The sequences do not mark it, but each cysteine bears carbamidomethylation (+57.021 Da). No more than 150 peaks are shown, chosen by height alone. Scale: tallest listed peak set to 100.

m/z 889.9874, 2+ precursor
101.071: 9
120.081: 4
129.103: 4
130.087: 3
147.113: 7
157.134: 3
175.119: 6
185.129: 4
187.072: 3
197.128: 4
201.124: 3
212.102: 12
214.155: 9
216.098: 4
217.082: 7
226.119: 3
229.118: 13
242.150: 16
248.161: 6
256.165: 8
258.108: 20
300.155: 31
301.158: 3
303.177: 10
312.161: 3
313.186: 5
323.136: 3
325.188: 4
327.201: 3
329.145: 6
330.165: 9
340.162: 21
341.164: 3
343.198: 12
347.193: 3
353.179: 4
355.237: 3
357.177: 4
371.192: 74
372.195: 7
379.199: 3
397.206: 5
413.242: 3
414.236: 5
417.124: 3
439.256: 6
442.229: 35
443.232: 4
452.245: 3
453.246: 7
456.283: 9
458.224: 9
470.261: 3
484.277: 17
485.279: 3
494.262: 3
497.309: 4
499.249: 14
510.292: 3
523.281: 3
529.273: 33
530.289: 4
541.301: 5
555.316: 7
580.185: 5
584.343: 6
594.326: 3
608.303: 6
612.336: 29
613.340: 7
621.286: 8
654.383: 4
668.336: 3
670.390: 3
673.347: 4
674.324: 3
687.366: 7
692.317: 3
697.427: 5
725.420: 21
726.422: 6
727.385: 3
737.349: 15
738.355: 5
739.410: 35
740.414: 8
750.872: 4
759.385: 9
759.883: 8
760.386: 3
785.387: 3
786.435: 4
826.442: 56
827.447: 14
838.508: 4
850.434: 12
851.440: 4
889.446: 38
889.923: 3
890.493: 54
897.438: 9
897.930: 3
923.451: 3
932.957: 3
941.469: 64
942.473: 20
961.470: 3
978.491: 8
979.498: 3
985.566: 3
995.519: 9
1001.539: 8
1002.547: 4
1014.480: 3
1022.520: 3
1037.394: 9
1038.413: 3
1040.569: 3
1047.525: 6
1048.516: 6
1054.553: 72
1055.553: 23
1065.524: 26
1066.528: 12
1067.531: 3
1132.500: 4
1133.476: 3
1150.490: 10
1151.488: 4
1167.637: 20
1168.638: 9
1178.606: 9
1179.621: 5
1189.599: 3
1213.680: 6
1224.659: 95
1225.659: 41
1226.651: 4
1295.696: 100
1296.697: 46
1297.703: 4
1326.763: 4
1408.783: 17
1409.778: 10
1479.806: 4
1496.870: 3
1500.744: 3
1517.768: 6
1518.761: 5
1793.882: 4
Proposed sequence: IDAAIAGLLDSPLPEGAR, very strong
Elemental formula: C78H131N21O26
Share of listed intensity explained: 61%
Cleavages seen: 13 of 17
Precursor neutral mass: 1777.960 Da
Residues the ladder does not order: I1-D2, P12-L13, P14-E15, G16-A17
Assignments:
y1 175.119
y3 303.177
y5 529.273
y7 739.410
y8 826.442
y9 941.469
y10 1054.553
y11 1167.637
y12 1224.659
y13 1295.696
y14 1408.783
y15 1479.806
b2 229.118
b3 300.155
b4 371.192
b5 484.277
b6 555.316
b7 612.336
b8 725.420
b9 838.508
b11 1040.569
y9-H2O 923.451
b4-H2O 353.179
b7-H2O 594.326
a2 201.124
a4 343.198
a5 456.283
a7 584.343
a8 697.427
internal AI-CO 157.134
internal AI 185.129
internal DA 187.072
internal IAG 242.150
internal AAI 256.165
internal DAA 258.108
internal AIAG 313.186
internal AAIA 327.201
internal LPEG 397.206
b3 13C 301.158
b4 13C 372.195
b5 13C 485.279
b7 13C 613.340
b8 13C 726.422
y7 13C 740.414
y8 13C 827.447
y9 13C 942.473
y10 13C 1055.553
y11 13C 1168.638
y12 13C 1225.659
y12 13C2 1226.651
y13 13C 1296.697
y13 13C2 1297.703
y14 13C 1409.778
Another precursor seems to contribute: TDLQYADDDIPNQLSQIENM[Oxidation]VTK [z=3] - y1 147.113, b2 217.082, y2 248.161, b3 330.165, b4 458.224, y4 494.262, y5 608.303, b5 621.286, y6 737.349, y7 850.434, y8 978.491, y9 1065.524, b10 1150.490, y10 1178.606, y13 1517.768

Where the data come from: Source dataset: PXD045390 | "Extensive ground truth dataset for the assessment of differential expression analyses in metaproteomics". Protease: trypsin. Instrument used: Orbitrap Exploris 480. Fragmentation used: HCD.